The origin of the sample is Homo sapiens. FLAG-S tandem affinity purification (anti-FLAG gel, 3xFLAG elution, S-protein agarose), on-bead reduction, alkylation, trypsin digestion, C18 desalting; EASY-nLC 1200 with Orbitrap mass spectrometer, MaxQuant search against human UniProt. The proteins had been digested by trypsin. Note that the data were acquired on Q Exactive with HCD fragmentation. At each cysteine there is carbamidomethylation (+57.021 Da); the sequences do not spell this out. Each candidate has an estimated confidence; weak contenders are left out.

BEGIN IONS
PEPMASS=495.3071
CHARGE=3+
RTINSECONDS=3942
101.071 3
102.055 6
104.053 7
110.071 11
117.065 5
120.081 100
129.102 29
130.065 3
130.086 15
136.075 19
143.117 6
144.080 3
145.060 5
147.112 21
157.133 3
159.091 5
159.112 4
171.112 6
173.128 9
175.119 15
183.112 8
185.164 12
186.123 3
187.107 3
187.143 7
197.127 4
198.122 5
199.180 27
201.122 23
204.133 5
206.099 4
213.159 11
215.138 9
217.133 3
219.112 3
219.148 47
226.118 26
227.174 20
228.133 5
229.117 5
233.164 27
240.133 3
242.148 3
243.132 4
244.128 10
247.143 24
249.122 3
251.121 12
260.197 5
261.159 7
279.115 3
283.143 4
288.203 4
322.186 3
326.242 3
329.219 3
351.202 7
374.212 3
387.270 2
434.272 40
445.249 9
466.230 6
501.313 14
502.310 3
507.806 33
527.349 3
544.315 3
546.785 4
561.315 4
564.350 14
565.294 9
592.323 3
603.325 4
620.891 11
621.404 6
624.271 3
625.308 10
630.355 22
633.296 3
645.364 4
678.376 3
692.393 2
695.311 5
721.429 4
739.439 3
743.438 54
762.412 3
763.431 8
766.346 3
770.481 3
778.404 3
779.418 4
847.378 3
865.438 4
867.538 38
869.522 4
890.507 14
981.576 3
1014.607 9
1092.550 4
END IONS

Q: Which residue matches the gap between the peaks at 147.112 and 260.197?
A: They sit 113.085 apart, and that matches leucine or isoleucine (L/I) (residue mass 113.084).

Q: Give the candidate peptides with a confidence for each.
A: GSVLLFPSRPGLLK (confidence 0.99)

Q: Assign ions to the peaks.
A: 120.081 F immonium, 434.272 y8^2+, 867.538 y8, 507.806 y9^2+, 129.102 y1-H2O, 226.118 b3-H2O, 147.112 y1, 130.086 y1-NH3, 564.350 y10^2+, 620.891 y11^2+, 244.128 b3, 1014.607 y9, 187.143 y3^2+, 117.065 a2, 260.197 y2, 145.060 b2, 326.242 int VLL, 527.349 y5, 770.481 y7

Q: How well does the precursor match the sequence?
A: The computed m/z is 495.3047; the error is therefore +4.9 ppm.

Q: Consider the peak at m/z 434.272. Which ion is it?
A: m/z 434.272 is due to y8^2+, that is, the last 8 residues (PSRPGLLK), charge 2+.

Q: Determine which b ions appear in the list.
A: b2 and b3.